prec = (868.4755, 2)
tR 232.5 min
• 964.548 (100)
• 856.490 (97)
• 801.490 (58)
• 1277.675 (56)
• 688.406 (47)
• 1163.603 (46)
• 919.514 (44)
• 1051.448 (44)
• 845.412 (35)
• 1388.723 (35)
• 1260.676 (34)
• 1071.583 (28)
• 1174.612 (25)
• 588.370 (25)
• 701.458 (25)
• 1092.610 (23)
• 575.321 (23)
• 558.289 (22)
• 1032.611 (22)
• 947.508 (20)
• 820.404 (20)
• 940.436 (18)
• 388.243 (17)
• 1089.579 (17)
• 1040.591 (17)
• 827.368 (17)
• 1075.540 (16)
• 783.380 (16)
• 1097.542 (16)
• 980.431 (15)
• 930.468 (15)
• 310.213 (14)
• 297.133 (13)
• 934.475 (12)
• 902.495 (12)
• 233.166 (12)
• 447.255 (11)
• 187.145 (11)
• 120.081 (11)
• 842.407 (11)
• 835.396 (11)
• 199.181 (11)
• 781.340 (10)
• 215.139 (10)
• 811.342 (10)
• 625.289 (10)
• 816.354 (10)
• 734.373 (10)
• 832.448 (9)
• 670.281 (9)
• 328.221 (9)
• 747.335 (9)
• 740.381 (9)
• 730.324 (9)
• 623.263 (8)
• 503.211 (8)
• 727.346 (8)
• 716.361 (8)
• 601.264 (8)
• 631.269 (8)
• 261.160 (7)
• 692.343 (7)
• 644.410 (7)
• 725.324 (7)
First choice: IFNTNNLW[Dioxidation]ISLAAVK - 40%
Fragment ions: 120.08 Imm-F, 233.17 a2, 261.16 b2, 588.37 y6, 701.46 y7, 902.50 y8-NH3, 919.51 y8, 1032.61 y9, 1260.68 y11

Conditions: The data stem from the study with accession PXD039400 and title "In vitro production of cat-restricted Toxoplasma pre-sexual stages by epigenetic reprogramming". The study covers Homo sapiens and Toxoplasma gondii RH. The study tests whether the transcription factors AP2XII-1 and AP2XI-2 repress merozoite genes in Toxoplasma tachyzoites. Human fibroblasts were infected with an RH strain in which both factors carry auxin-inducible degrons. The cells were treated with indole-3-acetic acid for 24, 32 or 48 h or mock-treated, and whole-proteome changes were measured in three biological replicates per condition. Recorded for this sample: strain: RH AP2XII-1 mAID / AP2XI-2 mAID; material: infected human foreskin fibroblast cells; genotype: AP2XII-1 and AP2XI-2 conditional double knockdown (auxin-inducible degron); treatment: indole-3-acetic acid (AP2 depletion); time: 48 h; medium: DMEM with 10% fetal bovine serum. Peptides were produced with trypsin as the protease. Instrument for these spectra: Q Exactive HF.